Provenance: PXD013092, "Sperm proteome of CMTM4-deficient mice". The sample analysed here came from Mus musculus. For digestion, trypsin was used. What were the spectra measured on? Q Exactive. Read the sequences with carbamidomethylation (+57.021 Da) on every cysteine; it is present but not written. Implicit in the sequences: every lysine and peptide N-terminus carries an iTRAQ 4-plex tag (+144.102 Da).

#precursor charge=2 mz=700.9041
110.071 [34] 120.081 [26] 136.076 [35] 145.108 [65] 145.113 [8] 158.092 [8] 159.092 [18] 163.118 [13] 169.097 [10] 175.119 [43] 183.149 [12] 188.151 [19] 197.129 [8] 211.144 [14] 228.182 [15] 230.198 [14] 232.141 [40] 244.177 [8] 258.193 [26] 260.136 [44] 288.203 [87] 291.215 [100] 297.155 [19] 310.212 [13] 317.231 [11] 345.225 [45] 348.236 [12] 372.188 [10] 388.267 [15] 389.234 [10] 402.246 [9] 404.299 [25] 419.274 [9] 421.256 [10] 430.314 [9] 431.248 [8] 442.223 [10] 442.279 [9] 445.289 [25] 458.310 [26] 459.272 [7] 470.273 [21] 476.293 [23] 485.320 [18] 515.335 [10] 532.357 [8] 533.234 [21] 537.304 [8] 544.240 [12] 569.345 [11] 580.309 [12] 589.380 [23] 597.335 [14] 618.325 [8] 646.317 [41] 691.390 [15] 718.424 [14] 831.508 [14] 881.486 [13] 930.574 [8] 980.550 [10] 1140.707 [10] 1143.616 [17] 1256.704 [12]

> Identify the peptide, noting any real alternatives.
{"IYVGNLPPDIR": "very strong"}

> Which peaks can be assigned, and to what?
175.119 y1+, 288.203 y2+, 597.335 y5+, 881.486 y8+, 980.550 y9+, 1143.616 y10+, 258.193 b1+, 421.256 b2+, 691.390 b5+, 158.092 y1-NH3+, 580.309 y5-NH3+, 230.198 a1+, 136.076 immonium Y, 145.108 intact tag

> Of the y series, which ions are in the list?
y1, y2, y5, y8, y9 and y10.

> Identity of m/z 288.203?
Ion y2+ is the peak at m/z 288.203: the last 2 residues (IR), charge 1+.